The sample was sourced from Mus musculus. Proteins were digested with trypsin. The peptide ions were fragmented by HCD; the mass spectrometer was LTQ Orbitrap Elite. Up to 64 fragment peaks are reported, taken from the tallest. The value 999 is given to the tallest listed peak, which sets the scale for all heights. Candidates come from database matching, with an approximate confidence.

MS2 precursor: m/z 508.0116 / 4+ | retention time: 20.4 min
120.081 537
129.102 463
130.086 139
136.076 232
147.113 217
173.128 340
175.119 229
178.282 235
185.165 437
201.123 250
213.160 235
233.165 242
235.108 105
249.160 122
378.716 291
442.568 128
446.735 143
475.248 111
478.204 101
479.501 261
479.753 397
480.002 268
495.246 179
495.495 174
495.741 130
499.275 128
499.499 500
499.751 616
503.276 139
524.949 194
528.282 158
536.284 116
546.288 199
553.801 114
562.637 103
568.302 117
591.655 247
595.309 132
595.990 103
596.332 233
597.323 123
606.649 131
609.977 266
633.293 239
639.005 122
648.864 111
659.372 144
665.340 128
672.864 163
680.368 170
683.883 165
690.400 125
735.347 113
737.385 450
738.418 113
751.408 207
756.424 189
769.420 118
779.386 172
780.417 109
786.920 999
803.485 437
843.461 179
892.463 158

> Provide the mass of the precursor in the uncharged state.
That works out to 2028.017 Da: (m/z − 1.00728) × 4.

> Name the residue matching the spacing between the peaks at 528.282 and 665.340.
Observed difference: 137.058. Matching residue: histidine (H). Residue mass: 137.059.

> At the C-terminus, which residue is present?
Lysine, K.

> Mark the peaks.
147.113 y1+
528.282 y4+
665.340 y5+
779.386 y6+
892.463 y7+
446.735 y7++
503.276 y8++
553.801 y9++
597.323 y10++
568.302 y15+++
606.649 y16+++
639.005 y17+++
479.501 y17++++
129.102 y1-H2O+
130.086 y1-NH3+
120.081 Imm-F
479.753 y17++++ iso1
480.002 y17++++ iso2

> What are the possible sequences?
#1 NPDARPNASTLLNHSFFK (confidence 99%)